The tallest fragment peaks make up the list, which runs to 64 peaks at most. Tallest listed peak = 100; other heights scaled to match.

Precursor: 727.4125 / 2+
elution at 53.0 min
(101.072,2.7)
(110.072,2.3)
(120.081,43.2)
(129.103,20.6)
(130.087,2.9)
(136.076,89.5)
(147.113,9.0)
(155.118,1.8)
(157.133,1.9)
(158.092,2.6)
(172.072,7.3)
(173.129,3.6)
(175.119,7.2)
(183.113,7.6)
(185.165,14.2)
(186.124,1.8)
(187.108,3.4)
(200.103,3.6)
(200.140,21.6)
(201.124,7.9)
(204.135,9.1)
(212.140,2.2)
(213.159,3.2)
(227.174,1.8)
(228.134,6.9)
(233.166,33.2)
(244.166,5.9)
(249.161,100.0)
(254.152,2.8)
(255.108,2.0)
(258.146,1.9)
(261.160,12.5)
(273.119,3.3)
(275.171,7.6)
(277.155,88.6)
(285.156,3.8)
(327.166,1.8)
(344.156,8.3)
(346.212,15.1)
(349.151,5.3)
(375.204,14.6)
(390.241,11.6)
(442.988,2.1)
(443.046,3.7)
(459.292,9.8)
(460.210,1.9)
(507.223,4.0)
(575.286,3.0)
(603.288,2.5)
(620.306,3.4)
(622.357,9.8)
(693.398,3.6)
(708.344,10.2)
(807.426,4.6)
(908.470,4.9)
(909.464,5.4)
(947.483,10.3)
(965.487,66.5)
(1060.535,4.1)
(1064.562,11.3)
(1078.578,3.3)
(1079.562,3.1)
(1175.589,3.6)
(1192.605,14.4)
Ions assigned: 147.113 is y1 +K, 204.135 is y2 +G, 275.171 is y3 +A, 346.212 is y4 +A, 459.292 is y5 +I, 622.357 is y6 +Y, 693.398 is y7 +A, 807.426 is y8 +N, 908.470 is y9 +T, 965.487 is y10 +G, 1064.562 is y11 +V, 277.155 is b2 +IY, 390.241 is b3 +L, 129.103 is y1-H2O, 130.087 is y1-NH3, 186.124 is y2-H2O, 187.108 is y2-NH3, 258.146 is y3-NH3, 947.483 is y10-H2O, 249.161 is a2, 185.165 is int(LV-CO), 200.103 is int(AAG), 213.159 is int(LV), 255.108 is int(GTN-H2O), 273.119 is int(GTN), 344.156 is int(GTNA), 349.151 is int(NAY), 136.076 is Y immonium
Possible sequences:
#1 IYLVGTNAYIAAGK: almost certain, 99%
PTMs: none | Formula: C68H108N16O19 | Backbone bonds with an ion: 12 of 13 | From protein: NAD nucleotidase (nadN, A0AAE6ISJ6) | Residues: 530-543 | Observed mass: 1452.810 Da | Residues the ladder does not order: I1-Y2

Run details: Sample conditions: material: cell pellet. The protease here was trypsin. MS used: Q Exactive.